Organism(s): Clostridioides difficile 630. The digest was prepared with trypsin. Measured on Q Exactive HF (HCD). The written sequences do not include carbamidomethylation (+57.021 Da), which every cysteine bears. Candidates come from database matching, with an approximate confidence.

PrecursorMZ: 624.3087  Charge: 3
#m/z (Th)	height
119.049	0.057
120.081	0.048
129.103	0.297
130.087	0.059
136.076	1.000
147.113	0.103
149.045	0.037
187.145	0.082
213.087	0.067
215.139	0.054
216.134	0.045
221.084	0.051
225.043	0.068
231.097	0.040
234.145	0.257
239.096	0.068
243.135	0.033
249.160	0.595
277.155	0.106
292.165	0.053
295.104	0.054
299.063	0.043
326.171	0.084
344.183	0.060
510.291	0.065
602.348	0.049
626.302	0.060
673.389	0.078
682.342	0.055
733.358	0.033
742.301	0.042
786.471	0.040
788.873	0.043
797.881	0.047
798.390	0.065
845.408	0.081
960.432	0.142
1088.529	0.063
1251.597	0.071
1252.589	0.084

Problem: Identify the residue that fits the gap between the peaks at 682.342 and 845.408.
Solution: A residue mass of 163.063, that of tyrosine (Y), matches the observed gap of 163.066.

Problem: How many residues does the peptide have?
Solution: Number of residues: 15.

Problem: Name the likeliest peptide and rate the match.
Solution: YIETIYKDYGDYISK (firm, 99%)

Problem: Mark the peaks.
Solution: [(129.103, "y1-18"), (130.087, "y1-17"), (136.076, "imm. Y"), (147.113, "y1"), (187.145, "int(TI-28)"), (213.087, "int(ET-18)"), (215.139, "int(TI)"), (216.134, "y2-18"), (231.097, "int(ET)"), (234.145, "y2"), (243.135, "int(IE)"), (249.160, "a2"), (277.155, "b2"), (292.165, "int(YK)"), (326.171, "int(IET-18)"), (344.183, "int(IET)"), (510.291, "y4"), (626.302, "y10(2+)"), (682.342, "y6"), (733.358, "y12(2+)"), (788.873, "y13-18(2+)"), (797.881, "y13(2+)"), (798.390, "y13(2+) 13C"), (845.408, "y7"), (960.432, "y8"), (1088.529, "y9"), (1251.597, "y10")]

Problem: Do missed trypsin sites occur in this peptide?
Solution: 1, after K7.

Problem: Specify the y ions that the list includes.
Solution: y1, y2, y4, y6, y7, y8, y9, y10, y12 and y13.